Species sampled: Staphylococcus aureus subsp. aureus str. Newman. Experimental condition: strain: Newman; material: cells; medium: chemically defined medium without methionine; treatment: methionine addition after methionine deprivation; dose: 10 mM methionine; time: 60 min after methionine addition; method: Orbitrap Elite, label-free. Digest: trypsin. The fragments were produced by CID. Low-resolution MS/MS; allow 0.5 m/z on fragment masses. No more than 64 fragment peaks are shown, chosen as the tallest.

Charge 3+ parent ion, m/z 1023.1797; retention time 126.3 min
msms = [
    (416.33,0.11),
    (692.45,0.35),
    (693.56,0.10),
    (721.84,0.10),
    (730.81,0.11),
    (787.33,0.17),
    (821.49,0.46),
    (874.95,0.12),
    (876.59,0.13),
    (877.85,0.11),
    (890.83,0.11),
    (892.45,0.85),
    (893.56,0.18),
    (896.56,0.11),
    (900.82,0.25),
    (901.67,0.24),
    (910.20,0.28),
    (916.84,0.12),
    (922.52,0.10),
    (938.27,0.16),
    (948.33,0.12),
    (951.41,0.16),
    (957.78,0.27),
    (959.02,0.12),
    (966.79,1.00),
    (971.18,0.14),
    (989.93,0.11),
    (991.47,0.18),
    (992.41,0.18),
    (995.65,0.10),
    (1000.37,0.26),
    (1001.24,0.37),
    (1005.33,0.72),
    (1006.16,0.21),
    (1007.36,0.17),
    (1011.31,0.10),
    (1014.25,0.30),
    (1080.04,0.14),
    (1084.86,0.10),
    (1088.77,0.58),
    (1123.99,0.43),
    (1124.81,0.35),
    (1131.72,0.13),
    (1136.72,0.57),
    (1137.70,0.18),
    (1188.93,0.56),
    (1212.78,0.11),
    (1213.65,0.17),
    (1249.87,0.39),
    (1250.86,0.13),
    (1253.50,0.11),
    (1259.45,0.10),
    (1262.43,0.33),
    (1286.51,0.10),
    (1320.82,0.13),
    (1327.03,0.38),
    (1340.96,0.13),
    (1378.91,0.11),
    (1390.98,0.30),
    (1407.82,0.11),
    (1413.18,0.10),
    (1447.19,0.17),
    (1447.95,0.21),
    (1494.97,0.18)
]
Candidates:
- TYIFGHKNPDTDAISSAIIMAEFEQLR: 98%
Formula: C137H211N35O43S | Share of listed intensity explained: 62% | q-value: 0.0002
Fragment ions:
- 416.33: y3
- 692.45: y5
- 821.49: y6
- 892.45: y7
- 1136.72: y9
- 1249.87: y10
- 1320.82: y11
- 1407.82: y12
- 1494.97: y13
- 948.33: y17 2+
- 1005.33: y18 2+
- 730.81: b13 2+
- 910.20: b17 2+
- 966.79: b18 2+
- 1088.77: b20 2+
- 1123.99: b21 2+
- 1188.93: b22 2+
- 1262.43: b23 2+
- 1327.03: b24 2+
- 1390.98: b25 2+
- 1447.19: b26 2+
- 957.78: b18-H2O 2+
- 1014.25: b19-H2O 2+
- 693.56: y5 isotope
- 893.56: y7 isotope
- 1137.70: y9 isotope
- 1250.86: y10 isotope